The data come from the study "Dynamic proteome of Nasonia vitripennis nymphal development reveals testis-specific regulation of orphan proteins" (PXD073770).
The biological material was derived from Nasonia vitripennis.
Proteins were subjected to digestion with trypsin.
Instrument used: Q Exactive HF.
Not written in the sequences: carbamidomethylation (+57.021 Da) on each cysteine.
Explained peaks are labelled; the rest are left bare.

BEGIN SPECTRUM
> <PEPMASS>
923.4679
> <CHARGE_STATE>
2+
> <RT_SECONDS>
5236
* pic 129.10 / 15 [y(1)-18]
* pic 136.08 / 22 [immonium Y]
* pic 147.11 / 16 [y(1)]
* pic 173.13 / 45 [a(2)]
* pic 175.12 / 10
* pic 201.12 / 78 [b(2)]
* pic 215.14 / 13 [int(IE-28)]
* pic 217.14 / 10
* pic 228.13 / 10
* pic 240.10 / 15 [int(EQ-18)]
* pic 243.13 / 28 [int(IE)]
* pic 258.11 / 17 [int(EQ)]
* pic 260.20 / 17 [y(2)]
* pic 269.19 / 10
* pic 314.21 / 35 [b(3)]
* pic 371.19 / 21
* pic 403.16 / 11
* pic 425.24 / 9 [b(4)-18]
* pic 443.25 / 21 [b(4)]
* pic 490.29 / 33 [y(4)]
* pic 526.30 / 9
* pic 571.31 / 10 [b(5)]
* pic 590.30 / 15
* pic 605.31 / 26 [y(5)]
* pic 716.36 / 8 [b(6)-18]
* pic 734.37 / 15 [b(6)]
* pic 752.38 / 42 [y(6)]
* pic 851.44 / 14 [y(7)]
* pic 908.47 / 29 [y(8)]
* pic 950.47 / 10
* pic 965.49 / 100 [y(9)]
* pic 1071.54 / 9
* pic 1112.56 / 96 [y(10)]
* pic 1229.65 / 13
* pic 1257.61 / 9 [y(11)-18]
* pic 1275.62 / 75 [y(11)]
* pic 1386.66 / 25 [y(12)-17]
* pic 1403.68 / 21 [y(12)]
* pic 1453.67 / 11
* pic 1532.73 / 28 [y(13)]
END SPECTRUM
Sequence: SLIEQYFGGVFDTELK
Posterior probability: 0.99
Mods: none
Calculated mass: 1844.9196 Da
Error: +0.9 ppm
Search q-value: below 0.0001